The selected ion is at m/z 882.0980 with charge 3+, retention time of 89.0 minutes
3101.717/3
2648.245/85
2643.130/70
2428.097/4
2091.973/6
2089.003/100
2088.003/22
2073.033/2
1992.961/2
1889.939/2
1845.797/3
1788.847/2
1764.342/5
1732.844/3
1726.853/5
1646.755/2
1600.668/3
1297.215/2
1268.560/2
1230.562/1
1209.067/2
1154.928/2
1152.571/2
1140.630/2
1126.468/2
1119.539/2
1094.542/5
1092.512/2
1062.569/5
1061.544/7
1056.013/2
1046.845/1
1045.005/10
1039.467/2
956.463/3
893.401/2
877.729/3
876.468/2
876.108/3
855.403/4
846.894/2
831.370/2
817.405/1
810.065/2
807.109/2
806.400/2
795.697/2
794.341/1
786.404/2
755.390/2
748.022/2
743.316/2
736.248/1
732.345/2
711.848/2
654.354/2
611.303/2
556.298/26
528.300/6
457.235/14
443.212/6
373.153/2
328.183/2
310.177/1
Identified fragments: 786.404: y(7); 611.303: y(11)(2+); 1732.844: y(16); 2089.003: y(20); 1045.005: y(20)(2+); 1094.542: y(21)(2+); 457.235: b(4); 556.298: b(5); 855.403: b(8); 711.848: y(13)-NH3(2+); 528.300: a(5); 876.108: p-H2O(3+); 328.183: internal LDV; 443.212: internal DLDV
Possible identities:
1. LDLDVPDSGPPVFAPSNHVSEAQPR	0.90
Mods: none
Bonds covered: 6 of 24
Protein match: Pleckstrin homology domain-containing family O member 2 (PLEKHO2, Q8TD55)

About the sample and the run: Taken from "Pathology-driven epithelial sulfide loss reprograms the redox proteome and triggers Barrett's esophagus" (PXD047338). The sample was obtained from Homo sapiens. Sample details: material: esophageal biopsy. Cleaved with trypsin. Recorded on timsTOF Pro 2.